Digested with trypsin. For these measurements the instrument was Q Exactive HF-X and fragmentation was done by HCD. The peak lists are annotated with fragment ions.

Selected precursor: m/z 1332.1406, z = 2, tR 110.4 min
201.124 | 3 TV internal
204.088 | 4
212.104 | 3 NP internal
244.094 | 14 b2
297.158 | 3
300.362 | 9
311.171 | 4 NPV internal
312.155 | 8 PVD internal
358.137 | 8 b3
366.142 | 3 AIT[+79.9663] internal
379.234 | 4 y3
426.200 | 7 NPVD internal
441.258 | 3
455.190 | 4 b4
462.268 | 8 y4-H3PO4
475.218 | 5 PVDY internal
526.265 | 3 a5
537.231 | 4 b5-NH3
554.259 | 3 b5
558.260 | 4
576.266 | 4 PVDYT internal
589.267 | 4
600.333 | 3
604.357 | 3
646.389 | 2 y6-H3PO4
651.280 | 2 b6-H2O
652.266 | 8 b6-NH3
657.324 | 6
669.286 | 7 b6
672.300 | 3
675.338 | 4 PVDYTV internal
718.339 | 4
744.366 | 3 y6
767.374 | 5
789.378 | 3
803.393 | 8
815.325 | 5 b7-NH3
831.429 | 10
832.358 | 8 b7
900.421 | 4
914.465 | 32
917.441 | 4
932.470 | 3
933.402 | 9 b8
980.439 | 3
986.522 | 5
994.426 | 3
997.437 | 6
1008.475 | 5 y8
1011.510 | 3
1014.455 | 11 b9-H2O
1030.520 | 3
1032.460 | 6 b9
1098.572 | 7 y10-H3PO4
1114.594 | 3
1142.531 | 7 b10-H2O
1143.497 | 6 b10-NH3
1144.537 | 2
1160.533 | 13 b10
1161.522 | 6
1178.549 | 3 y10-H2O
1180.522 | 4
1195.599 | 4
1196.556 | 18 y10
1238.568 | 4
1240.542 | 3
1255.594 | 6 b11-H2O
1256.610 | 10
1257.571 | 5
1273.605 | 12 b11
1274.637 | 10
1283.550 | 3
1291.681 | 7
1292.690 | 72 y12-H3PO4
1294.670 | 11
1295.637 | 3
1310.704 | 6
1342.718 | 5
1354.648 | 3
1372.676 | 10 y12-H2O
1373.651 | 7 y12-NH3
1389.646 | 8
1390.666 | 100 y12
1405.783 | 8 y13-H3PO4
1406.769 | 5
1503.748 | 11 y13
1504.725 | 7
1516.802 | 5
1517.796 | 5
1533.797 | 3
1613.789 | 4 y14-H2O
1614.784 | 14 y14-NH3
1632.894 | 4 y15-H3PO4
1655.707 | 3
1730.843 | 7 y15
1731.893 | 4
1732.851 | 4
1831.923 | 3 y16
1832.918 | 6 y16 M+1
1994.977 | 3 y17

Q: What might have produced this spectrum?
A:
#1 NENPVDYTVQIPPSTTYAIT[+79.9663]PMK[+4.0251] - 99%

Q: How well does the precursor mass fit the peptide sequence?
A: theoretical_mz=1332.1342; error=+4.8 ppm.

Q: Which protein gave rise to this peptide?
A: Interleukin enhancer-binding factor 3 (ILF3, Q12906), residues 349 to 371.